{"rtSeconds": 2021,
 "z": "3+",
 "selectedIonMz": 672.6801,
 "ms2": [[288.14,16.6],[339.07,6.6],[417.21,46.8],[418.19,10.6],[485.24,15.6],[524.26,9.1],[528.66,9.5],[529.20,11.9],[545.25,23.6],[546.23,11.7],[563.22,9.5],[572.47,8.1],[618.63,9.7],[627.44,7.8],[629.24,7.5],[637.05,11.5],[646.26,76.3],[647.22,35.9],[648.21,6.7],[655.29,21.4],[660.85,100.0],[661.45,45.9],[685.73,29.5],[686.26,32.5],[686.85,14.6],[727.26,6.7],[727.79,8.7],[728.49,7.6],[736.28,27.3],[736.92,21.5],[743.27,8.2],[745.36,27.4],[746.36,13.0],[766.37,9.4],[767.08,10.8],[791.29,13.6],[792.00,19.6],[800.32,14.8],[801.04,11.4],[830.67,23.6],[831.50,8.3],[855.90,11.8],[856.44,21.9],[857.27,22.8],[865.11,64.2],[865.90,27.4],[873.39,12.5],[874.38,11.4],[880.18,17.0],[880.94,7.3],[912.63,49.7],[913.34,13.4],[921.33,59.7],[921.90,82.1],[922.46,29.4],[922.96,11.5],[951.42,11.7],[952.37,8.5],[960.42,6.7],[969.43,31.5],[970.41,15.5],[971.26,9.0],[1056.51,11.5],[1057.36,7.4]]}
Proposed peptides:
1. EQVQEELLSSQVTQELR - very strong, 99%
Precursor mass error: +0.7 ppm | Share of listed intensity explained: 59% | Cleavages seen: 13 of 16 | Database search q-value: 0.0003 | Organism: Homo sapiens | Precursor neutral mass: 2015.018 Da | Peptide ends: one end was not made by the enzyme
Ion assignments:
mz,ion
288.14,y(2) +LR
417.21,y(3) +E
545.25,y(4) +Q
646.26,y(5) +T
745.36,y(6) +V
873.39,y(7) +Q
960.42,y(8) +S
524.26,y(9)(2+) +S
766.37,y(13)(2+)
830.67,y(14)(2+) +Q
880.18,y(15)(2+) +V
743.27,b(6)
969.43,b(8) +LL
1056.51,b(9) +S
529.20,b(9)(2+)
686.26,b(12)(2+) +SQV
736.28,b(13)(2+) +T
800.32,b(14)(2+) +Q
865.11,b(15)(2+) +E
921.90,b(16)(2+) +L
629.24,y(5)-17
728.49,y(6)-17
339.07,b(3)-18
951.42,b(8)-18
563.22,b(10)-18(2+)
627.44,b(11)-18(2+)
855.90,b(15)-18(2+)
912.63,b(16)-18(2+)
485.24,b(4) or b(8)(2+)
856.44,b(7) or y(7)-17
418.19,y(3) iso1
647.22,y(5) iso1
746.36,y(6) iso1
952.37,b(8)-18 iso1
970.41,b(8) iso1
1057.36,b(9) iso1

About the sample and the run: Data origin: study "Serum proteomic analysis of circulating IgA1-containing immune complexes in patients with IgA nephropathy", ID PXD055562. The sample is from Homo sapiens. enzyme=trypsin. Instrument = LTQ Orbitrap Velos. Fragment tolerance: 0.5 m/z.